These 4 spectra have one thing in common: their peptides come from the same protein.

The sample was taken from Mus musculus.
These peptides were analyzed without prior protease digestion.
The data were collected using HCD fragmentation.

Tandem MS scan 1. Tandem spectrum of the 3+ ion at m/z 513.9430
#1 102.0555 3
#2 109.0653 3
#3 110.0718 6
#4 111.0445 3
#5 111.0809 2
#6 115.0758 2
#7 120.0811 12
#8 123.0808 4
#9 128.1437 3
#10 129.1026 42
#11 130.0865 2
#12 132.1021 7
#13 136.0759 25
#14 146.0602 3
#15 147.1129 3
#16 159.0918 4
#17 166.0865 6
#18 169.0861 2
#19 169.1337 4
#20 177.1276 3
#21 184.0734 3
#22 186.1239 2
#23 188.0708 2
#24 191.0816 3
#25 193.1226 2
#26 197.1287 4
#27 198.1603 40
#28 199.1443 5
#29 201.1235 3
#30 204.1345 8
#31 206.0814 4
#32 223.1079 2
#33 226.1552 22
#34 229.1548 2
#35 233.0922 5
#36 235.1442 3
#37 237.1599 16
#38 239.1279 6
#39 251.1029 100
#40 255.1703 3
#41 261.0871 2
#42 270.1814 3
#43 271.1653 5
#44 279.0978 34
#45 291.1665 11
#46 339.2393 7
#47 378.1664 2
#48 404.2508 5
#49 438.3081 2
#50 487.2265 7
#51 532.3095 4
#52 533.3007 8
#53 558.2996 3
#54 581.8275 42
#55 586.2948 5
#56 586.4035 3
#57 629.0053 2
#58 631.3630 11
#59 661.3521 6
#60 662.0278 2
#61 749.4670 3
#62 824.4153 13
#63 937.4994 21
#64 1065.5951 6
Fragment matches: 147.11 y1 +K; 204.13 y2 +G; 291.17 y3 +S; 404.25 y4 +L; 532.31 y5 +Q; 661.35 y6 +E; 824.42 y7 +Y; 937.50 y8 +L; 1065.60 y9 +K; 533.30 y9^2+; 581.83 y10^2+ +P; 631.36 y11^2+ +V; 279.10 b2 +DY; 378.17 b3 +V; 129.10 y1-H2O; 130.09 y1-NH3; 186.12 y2-H2O; 261.09 b2-H2O; 251.10 a2; 169.13 internal-VP-CO; 197.13 internal-VP; 198.16 internal-PK-CO; 201.12 internal-LS; 226.16 internal-PK; 339.24 internal-PKL; 438.31 internal-VPKL; 102.06 imm. E; 136.08 imm. Y
Hits:
1. DYVPKLYEQLSGK (confidence 0.99)

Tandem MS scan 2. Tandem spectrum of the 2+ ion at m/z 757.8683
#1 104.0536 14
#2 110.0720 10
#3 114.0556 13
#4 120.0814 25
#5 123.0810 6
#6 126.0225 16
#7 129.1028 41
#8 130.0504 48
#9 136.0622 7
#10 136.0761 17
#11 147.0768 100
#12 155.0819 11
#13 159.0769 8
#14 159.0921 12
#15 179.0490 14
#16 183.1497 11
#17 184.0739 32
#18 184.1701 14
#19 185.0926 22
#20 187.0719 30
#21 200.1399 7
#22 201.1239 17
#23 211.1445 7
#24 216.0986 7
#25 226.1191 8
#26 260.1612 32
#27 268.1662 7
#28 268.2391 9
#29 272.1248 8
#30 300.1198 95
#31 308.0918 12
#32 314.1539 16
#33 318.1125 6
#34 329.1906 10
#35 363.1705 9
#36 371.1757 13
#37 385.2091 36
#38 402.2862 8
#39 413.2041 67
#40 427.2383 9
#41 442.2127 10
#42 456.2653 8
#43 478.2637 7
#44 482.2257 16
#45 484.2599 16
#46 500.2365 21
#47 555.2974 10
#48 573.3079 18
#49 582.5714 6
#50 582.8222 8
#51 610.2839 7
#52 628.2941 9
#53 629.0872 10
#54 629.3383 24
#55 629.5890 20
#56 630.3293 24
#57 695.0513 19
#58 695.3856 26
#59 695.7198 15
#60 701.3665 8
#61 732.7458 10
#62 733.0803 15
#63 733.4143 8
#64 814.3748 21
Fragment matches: 147.08 y1 +Q; 260.16 y2 +L; 363.17 y3 +C; 573.31 y5 +PL; 630.33 y6 +G; 701.37 y7 +A; 114.06 b1 +(ac)-A; 185.09 b2 +A; 300.12 b3 +D; 413.20 b4 +I; 500.24 b5 +S; 628.29 b6 +Q; 814.37 b7 +W; 130.05 y1-NH3; 482.23 b5-H2O; 610.28 b6-H2O; 272.12 a3; 385.21 a4; 155.08 internal-GP; 159.08 internal-AD-CO; 183.15 internal-PL-CO; 187.07 internal-AD; 201.12 internal-IS; 211.14 internal-PL; 216.10 internal-SQ; 226.12 internal-AGP; 268.17 internal-GPL; 314.15 internal-PLC; 371.18 internal-GPLC; 427.24 internal-PLCL; 159.09 imm. W
Hits:
1. (ac)-AADISQWAGPLCLQ (confidence 0.99)

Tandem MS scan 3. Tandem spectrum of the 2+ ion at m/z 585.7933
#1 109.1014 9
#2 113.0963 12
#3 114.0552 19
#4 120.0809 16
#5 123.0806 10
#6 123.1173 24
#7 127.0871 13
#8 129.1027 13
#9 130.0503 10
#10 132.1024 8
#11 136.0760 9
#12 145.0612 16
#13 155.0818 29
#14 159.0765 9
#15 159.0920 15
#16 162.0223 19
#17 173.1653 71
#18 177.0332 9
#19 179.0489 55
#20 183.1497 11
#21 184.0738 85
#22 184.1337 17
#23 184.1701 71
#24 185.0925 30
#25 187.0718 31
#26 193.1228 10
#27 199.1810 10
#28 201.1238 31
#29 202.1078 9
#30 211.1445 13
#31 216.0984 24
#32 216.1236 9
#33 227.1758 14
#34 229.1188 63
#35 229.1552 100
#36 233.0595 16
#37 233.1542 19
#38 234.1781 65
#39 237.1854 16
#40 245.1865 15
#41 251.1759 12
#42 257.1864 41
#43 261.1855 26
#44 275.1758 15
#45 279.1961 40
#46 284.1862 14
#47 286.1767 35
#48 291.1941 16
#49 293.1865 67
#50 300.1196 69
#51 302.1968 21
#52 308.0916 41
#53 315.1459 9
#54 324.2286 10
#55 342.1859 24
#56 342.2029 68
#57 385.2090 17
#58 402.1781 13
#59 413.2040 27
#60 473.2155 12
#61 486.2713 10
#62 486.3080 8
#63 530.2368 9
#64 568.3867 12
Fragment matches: 132.10 y1 +L; 229.16 y2 +P; 286.18 y3 +G; 114.06 b1 +(ac)-A; 185.09 b2 +A; 300.12 b3 +D; 413.20 b4 +I; 211.14 y2-H2O; 385.21 a4; 159.09 imm. W
Hits:
1. (ac)-AADISQWAGPL (confidence 0.99)

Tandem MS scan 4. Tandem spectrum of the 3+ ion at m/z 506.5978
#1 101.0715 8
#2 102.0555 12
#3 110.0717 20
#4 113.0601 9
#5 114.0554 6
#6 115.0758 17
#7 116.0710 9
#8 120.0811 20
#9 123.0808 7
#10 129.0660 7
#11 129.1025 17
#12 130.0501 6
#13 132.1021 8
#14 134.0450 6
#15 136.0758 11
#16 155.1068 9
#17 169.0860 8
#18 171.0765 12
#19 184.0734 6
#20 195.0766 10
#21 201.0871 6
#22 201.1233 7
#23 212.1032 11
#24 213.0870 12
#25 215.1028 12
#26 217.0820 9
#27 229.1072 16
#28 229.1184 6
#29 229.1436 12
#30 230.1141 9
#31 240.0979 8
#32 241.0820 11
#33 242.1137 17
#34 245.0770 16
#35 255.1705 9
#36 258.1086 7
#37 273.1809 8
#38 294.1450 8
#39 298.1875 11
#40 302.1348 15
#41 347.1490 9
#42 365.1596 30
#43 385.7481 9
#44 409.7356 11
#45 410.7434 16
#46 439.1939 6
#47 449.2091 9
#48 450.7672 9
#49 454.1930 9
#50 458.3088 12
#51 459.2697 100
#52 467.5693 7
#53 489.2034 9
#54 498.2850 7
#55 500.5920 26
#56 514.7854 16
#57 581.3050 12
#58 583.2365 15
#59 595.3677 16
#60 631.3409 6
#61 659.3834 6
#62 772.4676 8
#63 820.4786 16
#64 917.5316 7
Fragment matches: 458.31 y4; 595.37 y5 +H; 298.19 y5^2+; 820.48 y7 +PQ; 410.74 y7^2+; 917.53 y8 +P; 459.27 y8^2+; 581.31 y10^2+ +DE; 258.11 b2 +QE; 514.79 y9-H2O^2+; 240.10 b2-H2O; 241.08 b2-NH3; 454.19 b4-H2O; 583.24 b5-H2O; 101.07 a1; 230.11 a2; 500.59 precursor-H2O^3+; 201.12 internal-EV-CO; 215.10 internal-VD; 217.08 internal-DE-CO; 229.12 internal-EV; 245.08 internal-DE; 102.06 imm. E; 110.07 imm. H
Hits:
1. QEVDEPPQHALRV (confidence 0.99)

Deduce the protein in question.
Phosphatidylethanolamine-binding protein 1 (Pebp1, P70296).

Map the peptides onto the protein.
AADISQWAGPL (2-12), AADISQWAGPLCLQ (2-15), QEVDEPPQHALRV (15-27), DYVPKLYEQLSGK (175-187).

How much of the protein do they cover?
39 out of 187 residues (21%).